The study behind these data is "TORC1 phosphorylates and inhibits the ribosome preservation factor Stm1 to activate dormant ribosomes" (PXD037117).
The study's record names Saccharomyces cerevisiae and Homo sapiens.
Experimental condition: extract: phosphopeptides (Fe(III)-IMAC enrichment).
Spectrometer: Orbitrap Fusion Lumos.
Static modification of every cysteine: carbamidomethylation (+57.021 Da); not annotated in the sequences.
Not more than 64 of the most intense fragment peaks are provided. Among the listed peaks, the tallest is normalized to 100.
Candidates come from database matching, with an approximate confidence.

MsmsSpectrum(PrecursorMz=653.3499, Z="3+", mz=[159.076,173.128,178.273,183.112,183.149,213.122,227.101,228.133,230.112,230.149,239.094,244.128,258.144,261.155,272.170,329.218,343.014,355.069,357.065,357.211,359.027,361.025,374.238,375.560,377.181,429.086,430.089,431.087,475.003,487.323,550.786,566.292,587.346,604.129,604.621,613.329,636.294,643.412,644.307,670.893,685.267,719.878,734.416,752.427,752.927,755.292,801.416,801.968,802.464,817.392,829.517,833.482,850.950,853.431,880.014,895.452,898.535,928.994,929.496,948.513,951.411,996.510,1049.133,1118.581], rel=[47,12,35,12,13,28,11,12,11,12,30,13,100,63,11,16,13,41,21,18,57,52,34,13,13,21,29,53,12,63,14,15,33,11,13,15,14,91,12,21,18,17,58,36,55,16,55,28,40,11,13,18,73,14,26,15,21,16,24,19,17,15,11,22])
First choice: TGVVYNVTKS(ph)SVGVIINK - 0.90; else TGVVYNVTKSS(ph)VGVIINK - 0.05
The peaks do not settle the modification site.
Modifications: phosphorylation on S10 | Calculated mass: 1957.0285 Da | Intensity explained: 55%
Peaks accounted for, assuming the first:
261.155 → y2
374.238 → y3
487.323 → y4
643.412 → y6
829.517 → y8
996.510 → y9
613.329 → y11^2+
719.878 → y13^2+
801.416 → y14^2+
850.950 → y15^2+
928.994 → y17^2+
159.076 → b2
258.144 → b3
357.211 → b4
244.128 → y2-17
898.535 → y9-98
670.893 → y13-98^2+
752.427 → y14-98^2+
801.968 → y15-98^2+
880.014 → y17-98^2+
1118.581 → b11-98
230.149 → a3
329.218 → a4
228.133 → internal IN
377.181 → internal VYN
752.927 → y14-98^2+ iso1
802.464 → y15-98^2+ iso1
929.496 → y17^2+ iso1